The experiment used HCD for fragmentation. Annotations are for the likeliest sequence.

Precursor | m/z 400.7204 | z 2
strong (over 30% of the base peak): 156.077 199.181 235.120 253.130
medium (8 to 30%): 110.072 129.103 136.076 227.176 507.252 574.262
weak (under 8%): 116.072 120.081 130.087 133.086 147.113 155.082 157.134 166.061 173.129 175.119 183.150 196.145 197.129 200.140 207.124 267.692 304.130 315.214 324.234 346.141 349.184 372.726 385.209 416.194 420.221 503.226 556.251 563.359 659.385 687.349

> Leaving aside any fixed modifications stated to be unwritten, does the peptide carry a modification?
No, there is none to report.

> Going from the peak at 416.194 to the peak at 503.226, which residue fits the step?
The peaks are 87.032 apart, matching serine (S) with residue mass 87.032.

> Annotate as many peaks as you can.
156.077 (y1); 253.130 (y2); 416.194 (y3); 503.226 (y4); 574.262 (y5); 687.349 (y6); 227.176 (b2); 235.120 (y2-H2O); 556.251 (y5-H2O); 199.181 (a2); 110.072 (imm(H)); 136.076 (imm(Y))

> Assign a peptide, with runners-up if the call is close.
LLASYPH (secure, 99%)

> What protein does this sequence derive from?
Beta-1,3-N-acetylglucosaminyltransferase lunatic fringe (LFNG, Q8NES3), residues 213 to 219.

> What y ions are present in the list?
y1, y2, y3, y4, y5 and y6.

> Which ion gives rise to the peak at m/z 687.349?
The peak at m/z 687.349 is the ion y6, which here means the last 6 residues (LASYPH), charge 1+.